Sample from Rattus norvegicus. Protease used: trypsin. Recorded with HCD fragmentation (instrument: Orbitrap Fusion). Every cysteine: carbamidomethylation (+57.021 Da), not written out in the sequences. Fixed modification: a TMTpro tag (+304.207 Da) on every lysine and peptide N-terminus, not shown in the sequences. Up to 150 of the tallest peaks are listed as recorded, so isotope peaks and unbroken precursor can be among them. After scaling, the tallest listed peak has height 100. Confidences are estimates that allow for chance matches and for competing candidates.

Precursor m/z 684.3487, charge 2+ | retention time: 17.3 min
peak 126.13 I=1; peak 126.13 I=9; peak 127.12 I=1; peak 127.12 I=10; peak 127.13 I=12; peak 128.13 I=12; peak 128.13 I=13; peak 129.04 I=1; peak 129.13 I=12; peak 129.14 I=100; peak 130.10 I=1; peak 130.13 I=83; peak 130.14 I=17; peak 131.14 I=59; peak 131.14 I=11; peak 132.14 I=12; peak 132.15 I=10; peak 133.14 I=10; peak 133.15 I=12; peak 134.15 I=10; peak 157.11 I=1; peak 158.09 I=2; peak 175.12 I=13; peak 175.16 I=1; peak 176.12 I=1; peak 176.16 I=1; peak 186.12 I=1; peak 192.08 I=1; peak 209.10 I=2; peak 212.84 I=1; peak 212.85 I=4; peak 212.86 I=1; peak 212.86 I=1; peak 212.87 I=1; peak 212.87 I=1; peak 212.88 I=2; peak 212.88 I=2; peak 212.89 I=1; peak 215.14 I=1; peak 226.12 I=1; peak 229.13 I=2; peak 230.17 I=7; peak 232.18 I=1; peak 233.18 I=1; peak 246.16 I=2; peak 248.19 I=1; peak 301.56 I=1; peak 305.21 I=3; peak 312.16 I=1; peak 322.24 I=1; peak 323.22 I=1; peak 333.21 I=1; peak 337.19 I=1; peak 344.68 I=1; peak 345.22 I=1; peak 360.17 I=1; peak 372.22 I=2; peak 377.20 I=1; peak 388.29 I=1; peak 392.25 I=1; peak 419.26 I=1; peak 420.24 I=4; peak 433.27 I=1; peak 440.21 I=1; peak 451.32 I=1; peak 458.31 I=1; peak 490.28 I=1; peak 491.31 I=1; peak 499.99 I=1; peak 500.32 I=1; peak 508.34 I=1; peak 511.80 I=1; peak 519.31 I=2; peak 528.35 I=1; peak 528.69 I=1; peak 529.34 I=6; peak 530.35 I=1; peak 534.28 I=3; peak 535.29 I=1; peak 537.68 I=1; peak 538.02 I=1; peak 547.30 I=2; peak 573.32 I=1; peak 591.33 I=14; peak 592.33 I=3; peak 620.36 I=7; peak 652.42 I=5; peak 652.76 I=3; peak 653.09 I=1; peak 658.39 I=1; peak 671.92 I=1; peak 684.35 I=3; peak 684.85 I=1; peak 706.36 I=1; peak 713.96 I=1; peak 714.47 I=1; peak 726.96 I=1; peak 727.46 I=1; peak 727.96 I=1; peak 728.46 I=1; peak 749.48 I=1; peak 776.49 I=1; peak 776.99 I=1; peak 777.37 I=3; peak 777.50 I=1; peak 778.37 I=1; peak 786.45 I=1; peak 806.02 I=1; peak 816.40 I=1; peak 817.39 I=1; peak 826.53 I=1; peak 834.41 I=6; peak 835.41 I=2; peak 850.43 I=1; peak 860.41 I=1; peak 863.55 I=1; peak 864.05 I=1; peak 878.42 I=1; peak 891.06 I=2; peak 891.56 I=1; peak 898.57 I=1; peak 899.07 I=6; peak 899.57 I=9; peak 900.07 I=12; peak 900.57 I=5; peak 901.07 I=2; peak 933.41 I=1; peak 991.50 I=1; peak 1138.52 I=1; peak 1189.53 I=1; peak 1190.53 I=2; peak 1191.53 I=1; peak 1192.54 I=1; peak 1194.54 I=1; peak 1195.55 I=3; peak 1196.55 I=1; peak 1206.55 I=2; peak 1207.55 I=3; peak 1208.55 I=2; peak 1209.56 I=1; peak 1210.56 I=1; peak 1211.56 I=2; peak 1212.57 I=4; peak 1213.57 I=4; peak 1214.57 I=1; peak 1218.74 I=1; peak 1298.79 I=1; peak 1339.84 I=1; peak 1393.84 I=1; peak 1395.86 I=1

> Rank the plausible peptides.
NDQDTLMAR
Probability correct: 99%

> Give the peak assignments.
175.12 [y1]; 246.16 [y2]; 377.20 [y3]; 490.28 [y4]; 591.33 [y5]; 706.36 [y6]; 834.41 [y7]; 419.26 [b1]; 534.28 [b2]; 777.37 [b4]; 878.42 [b5]; 991.50 [b6]; 157.11 [y1-18]; 158.09 [y1-17]; 229.13 [y2-17]; 360.17 [y3-17]; 573.32 [y5-18]; 816.40 [y7-18]; 817.39 [y7-17]; 860.41 [b5-18]; 850.43 [a5]; 684.35 [precursor^2]; 305.21 [tag ion]; 126.13 [reporter]; 126.13 [reporter]; 127.12 [reporter]; 127.12 [reporter]; 127.13 [reporter]; 128.13 [reporter]; 128.13 [reporter]; 129.13 [reporter]; 129.14 [reporter]; 130.13 [reporter]; 130.14 [reporter]; 131.14 [reporter]; 131.14 [reporter]; 132.14 [reporter]; 132.15 [reporter]; 133.14 [reporter]; 133.15 [reporter]; 134.15 [reporter]; 176.12 [y1 13C]; 535.29 [b2 13C]; 592.33 [y5 13C]; 684.85 [precursor^2 13C]; 778.37 [b4 13C]; 835.41 [y7 13C]

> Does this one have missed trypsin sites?
Zero missed sites.

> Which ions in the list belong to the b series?
b1, b2, b4, b5 and b6.

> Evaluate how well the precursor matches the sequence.
-0.5 ppm, based on a calculated m/z of 684.3491.